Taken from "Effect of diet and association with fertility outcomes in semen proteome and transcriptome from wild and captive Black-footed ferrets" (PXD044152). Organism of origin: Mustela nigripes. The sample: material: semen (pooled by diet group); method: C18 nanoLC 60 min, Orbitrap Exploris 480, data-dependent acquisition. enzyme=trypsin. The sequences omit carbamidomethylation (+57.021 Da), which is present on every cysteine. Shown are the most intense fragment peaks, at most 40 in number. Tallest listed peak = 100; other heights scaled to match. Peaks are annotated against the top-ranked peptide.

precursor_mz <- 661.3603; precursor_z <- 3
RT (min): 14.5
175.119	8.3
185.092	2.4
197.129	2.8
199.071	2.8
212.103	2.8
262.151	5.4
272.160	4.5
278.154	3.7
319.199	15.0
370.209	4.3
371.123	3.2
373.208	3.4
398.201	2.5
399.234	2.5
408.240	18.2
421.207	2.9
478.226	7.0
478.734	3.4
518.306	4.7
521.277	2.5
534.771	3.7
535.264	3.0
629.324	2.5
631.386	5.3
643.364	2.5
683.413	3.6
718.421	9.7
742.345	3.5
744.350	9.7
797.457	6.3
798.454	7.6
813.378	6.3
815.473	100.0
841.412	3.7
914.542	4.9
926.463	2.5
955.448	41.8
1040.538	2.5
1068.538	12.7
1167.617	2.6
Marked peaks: 815.47 is y7, 955.45 is b10, 408.24 is y7 2+, 1068.54 is b11, 744.35 is b8, 718.42 is y6, 175.12 is y1, 798.45 is y7-NH3, 478.23 is b10 2+, 797.46 is y7-H2O, 631.39 is y5, 914.54 is y8, 518.31 is y4, 534.77 is b11 2+, 841.41 is b9, 421.21 is b9 2+, 212.10 is PN internal, 197.13 is VP internal, 1167.62 is b12, 399.23 is y7-H2O 2+, 629.32 is b7, 1040.54 is a11, 185.09 is PS internal
Proposed sequence: AAAGTKEDPNLVPSITNKR (99%)
Formula: C84H144N26O29
Calculated mass: 1981.0593 Da
Explained intensity: 79%
Backbone bonds with an ion: 10 of 18
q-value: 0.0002
Protein: Cytochrome c oxidase subunit 5B, mitochondrial (COX5B, M3YIS8)
Observed mass: 1981.059 Da